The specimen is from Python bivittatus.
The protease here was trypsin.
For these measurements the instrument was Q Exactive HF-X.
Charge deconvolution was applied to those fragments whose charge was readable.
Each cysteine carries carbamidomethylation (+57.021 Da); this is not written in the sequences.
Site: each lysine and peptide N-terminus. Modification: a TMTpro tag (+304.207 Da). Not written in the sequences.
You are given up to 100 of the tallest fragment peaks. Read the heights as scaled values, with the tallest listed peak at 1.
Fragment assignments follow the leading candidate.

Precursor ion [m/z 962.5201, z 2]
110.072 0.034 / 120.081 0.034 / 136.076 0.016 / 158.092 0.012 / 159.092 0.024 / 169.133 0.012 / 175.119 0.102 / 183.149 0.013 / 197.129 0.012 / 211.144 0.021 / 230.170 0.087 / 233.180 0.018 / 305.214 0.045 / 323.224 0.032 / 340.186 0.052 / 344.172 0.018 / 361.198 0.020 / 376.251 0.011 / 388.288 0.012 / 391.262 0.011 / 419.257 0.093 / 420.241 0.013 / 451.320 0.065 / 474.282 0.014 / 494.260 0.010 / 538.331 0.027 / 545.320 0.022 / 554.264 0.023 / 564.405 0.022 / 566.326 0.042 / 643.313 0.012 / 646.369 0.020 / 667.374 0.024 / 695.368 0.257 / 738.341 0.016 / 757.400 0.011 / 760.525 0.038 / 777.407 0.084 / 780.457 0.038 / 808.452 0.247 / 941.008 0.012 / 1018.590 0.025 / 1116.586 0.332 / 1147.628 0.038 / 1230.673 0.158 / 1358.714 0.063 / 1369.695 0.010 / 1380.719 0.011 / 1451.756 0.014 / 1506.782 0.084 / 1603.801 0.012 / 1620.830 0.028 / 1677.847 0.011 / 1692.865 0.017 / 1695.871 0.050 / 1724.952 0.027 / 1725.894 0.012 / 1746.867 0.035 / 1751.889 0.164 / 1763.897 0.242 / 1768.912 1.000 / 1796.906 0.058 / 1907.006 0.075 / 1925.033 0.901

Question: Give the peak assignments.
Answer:
| m/z | ion |
|---|---|
| 175.119 | y_1 +R |
| 361.198 | y_2 +W |
| 474.282 | y_3 +L |
| 545.320 | y_4 +A |
| 646.369 | y_5 +T |
| 777.407 | y_6 +M |
| 1116.586 | y_9 +PLE |
| 1358.714 | y_11 +EI |
| 419.257 | b_1 +N |
| 566.326 | b_2 +F |
| 695.368 | b_3 +E |
| 808.452 | b_4 +I |
| 1018.590 | b_6 +PL |
| 1147.628 | b_7 +E |
| 158.092 | y_1-NH3 |
| 344.172 | y_2-NH3 |
| 391.262 | a_1 |
| 538.331 | a_2 |
| 667.374 | a_3 |
| 780.457 | a_4 |
| 340.186 | internal EIP |
| 643.313 | internal PLEMTA |
| 120.081 | Imm-F |
| 159.092 | Imm-W |
| 305.214 | intact tag |

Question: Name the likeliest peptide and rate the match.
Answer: NFEIPLEMTALWR
Certainty: confident, 99%

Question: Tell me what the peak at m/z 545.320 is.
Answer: The ion y_4 gives the peak at m/z 545.320; it corresponds to the last 4 residues (ALWR), charge 1+.

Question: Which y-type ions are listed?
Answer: y1, y2, y3, y4, y5, y6, y9 and y11.

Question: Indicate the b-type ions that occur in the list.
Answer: b1, b2, b3, b4, b6 and b7.